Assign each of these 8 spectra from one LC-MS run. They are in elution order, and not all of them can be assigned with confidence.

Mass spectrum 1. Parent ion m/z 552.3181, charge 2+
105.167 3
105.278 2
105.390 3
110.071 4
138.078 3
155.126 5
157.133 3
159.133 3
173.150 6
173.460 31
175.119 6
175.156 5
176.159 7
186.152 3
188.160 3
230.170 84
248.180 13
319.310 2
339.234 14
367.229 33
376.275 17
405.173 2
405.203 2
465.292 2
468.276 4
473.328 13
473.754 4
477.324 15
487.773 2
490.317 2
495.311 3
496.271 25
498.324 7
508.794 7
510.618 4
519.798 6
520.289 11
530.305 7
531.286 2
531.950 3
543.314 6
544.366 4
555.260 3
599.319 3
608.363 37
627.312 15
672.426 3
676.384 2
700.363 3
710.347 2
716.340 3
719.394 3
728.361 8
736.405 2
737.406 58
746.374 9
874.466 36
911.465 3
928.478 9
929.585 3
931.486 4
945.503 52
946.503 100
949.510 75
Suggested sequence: no confident match
Neutral mass: 1102.622 Da

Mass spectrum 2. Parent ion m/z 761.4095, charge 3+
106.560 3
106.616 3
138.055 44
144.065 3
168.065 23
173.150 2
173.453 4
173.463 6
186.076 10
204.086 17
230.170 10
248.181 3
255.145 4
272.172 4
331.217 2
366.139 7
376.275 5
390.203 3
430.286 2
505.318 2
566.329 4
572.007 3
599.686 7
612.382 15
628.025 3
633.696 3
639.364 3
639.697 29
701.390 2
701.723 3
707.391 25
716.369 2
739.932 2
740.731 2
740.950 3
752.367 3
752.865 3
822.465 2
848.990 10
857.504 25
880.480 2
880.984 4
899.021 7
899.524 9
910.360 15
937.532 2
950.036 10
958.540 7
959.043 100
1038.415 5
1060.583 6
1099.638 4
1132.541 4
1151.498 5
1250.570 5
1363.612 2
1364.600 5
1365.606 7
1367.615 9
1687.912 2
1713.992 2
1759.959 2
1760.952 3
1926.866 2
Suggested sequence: none found
Neutral mass: 2281.207 Da
A peptide near this m/z would explain some peaks: [TMT6plex]-C[Carbamidomethyl]SC[Carbamidomethyl]ASDGALVPR, charge 2, m/z 761.37; its peaks: 272.172 -> y2; 612.382 -> y6; 910.360 -> b6; 1038.415 -> b8; 1132.541 -> y11; 1151.498 -> b9; 1250.570 -> b10

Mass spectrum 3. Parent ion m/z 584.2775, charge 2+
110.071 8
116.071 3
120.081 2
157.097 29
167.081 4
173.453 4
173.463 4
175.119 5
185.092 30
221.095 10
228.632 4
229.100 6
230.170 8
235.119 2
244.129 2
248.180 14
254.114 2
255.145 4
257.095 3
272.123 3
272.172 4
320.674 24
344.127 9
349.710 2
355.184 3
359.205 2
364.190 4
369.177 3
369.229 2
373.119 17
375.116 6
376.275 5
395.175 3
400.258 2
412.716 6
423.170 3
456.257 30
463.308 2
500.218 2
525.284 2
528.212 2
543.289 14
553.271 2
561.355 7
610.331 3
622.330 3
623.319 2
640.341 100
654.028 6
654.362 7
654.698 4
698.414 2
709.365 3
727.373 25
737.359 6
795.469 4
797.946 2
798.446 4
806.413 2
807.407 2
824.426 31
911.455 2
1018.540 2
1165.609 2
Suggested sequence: unassigned
Neutral mass: 1166.540 Da

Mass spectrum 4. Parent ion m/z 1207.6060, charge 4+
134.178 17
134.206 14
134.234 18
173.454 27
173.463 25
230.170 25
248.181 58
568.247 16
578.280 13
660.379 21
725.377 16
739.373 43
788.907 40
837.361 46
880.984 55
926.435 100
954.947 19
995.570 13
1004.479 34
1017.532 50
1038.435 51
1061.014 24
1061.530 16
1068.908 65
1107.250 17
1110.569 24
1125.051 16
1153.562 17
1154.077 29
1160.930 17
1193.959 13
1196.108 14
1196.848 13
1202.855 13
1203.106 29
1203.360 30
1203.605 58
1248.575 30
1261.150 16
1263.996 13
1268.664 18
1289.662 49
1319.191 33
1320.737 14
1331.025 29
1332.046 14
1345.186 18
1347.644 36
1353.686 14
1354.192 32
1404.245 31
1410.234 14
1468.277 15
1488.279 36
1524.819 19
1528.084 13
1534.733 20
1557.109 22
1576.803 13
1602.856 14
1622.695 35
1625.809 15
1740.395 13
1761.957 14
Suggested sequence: unidentified
Neutral mass: 4826.395 Da

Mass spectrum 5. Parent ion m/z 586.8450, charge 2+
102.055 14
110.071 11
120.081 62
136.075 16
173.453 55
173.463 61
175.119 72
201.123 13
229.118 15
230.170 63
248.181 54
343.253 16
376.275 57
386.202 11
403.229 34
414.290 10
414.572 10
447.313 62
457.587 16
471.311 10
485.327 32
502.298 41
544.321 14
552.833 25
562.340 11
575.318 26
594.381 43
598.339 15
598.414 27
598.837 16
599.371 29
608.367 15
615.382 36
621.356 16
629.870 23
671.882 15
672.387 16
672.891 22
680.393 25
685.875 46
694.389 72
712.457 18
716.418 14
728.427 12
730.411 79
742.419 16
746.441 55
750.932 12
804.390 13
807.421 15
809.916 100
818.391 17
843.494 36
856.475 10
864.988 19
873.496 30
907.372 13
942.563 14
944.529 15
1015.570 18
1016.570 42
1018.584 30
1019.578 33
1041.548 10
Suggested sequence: no confident match
Neutral mass: 1171.675 Da

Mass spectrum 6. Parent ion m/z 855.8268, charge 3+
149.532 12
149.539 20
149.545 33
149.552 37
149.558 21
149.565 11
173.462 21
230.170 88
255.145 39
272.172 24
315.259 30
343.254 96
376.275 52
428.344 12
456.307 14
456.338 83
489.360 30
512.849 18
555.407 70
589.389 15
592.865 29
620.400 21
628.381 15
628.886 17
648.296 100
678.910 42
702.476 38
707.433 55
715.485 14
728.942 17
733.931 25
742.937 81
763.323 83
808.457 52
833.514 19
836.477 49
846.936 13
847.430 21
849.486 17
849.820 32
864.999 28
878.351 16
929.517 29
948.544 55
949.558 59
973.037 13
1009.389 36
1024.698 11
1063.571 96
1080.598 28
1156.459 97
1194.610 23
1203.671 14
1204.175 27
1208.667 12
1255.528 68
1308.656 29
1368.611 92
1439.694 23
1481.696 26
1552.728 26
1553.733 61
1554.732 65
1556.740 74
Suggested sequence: no peptide assigned
Neutral mass: 2564.459 Da
A peptide near this m/z would explain some peaks: [TMT6plex]-LLVFMDDMNMPR, charge 2, m/z 855.93; its peaks: 272.172 -> y2; 456.338 -> b2; 555.407 -> b3; 648.296 -> y5; 702.476 -> b4; 763.323 -> y6; 833.514 -> b5; 878.351 -> y7; 948.544 -> b6; 1009.389 -> y8; 1063.571 -> b7; 1156.459 -> y9; 1194.610 -> b8; 1255.528 -> y10; 1308.656 -> b9; 1368.611 -> y11; 1439.694 -> b10

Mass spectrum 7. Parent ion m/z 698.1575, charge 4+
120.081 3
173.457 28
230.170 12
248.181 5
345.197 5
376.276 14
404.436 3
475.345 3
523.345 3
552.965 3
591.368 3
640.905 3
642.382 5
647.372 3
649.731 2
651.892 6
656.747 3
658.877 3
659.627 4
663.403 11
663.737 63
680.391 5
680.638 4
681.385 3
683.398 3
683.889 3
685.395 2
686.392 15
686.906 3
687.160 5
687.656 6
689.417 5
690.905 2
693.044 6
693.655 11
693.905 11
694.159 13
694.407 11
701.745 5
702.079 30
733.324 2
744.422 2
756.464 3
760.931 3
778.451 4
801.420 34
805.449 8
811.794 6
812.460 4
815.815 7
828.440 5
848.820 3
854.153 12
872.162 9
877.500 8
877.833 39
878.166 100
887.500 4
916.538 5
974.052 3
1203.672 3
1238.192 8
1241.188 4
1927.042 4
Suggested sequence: unidentified
Neutral mass: 2788.601 Da

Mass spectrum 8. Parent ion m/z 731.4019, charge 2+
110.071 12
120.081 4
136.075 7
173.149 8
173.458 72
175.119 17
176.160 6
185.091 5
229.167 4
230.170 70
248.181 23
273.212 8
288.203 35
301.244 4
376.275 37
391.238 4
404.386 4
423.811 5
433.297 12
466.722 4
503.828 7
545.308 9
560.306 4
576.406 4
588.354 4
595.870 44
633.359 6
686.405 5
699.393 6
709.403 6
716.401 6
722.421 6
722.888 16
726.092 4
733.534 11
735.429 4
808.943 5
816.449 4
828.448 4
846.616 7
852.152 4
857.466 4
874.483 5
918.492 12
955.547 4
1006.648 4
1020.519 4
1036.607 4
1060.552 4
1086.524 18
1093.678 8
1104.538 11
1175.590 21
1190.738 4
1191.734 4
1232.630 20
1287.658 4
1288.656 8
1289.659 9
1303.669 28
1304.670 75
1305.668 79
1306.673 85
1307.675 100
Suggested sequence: no peptide assigned
Neutral mass: 1460.789 Da

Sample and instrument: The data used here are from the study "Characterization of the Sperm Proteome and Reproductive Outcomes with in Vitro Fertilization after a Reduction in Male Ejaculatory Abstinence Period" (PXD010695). Species of origin: Homo sapiens. Sample conditions: material: sperm from semen; clinical group: normal. Proteolysis was carried out with trypsin. Acquired on Orbitrap Fusion with HCD.